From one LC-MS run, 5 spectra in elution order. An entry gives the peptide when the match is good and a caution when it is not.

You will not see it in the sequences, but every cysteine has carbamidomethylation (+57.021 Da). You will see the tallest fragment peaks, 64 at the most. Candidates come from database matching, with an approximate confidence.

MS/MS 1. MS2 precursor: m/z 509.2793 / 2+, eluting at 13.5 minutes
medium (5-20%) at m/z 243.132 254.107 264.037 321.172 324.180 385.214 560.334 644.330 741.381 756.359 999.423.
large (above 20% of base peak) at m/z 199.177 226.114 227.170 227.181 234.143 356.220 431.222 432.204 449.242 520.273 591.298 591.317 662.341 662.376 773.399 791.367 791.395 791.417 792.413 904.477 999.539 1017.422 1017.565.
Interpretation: LLEAAAQSSK (confidence 99%)
Fragment matches: 199.177: a_2; 234.143: y_2; 321.172: y_3; 356.220: b_3; 431.222: y_4-H2O; 432.204: y_4-NH3; 449.242: y_4; 520.273: y_5; 591.317: y_6; 644.330: y_7-H2O; 662.341: y_7; 791.395: y_8; 904.477: y_9; 1017.565: precursor

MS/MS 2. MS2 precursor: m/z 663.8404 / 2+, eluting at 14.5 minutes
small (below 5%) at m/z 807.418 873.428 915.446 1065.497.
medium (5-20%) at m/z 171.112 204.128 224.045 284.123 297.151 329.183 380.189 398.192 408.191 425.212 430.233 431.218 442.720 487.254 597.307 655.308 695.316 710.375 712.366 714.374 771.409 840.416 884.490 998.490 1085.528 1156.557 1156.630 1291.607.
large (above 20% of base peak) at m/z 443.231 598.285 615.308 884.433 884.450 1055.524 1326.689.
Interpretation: QLNSVPNSGPSAR (confidence 90%)
Fragment matches: 425.212: b_4-H2O; 430.233: y_4; 443.231: b_4; 487.254: y_5; 840.416: b_8; 884.450: y_9; 1085.528: y_11

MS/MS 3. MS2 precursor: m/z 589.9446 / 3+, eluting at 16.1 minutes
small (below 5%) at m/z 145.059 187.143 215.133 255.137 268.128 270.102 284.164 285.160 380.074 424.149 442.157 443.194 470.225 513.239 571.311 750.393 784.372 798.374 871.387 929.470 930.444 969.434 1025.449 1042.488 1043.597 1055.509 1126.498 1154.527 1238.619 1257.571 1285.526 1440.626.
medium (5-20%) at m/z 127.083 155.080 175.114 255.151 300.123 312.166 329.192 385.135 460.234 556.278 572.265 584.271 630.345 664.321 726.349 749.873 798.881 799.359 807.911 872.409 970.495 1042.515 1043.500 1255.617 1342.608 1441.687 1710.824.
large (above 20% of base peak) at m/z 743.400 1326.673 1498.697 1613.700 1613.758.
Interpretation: GPGDGGSRDHWKDLDR (confidence 80%); or anything else (confidence 20%)
Fragment matches: 155.080: b_2; 584.271: precursor-NH3+++; 664.321: y_10++; 798.374: y_14-H2O++; 1441.687: y_12; 1613.758: y_14; 1710.824: y_15

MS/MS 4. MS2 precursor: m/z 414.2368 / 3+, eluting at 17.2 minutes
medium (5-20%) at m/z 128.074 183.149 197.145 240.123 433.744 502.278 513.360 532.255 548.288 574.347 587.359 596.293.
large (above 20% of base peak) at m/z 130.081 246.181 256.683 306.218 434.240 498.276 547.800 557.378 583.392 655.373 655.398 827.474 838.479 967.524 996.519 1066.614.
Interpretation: unassigned

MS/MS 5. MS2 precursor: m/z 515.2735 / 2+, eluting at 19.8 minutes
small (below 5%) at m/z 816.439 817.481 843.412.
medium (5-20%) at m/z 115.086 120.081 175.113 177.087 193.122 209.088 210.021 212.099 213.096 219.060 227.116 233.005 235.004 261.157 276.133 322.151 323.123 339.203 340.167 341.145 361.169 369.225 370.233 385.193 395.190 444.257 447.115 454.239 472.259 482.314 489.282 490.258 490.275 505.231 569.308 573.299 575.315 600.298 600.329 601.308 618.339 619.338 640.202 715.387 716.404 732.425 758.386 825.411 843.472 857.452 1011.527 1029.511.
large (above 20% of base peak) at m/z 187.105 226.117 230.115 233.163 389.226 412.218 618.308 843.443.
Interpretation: unassigned

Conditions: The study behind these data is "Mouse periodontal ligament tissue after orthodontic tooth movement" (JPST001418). The sample is from Mus musculus. Protease: trypsin. Recorded on TripleTOF 5600.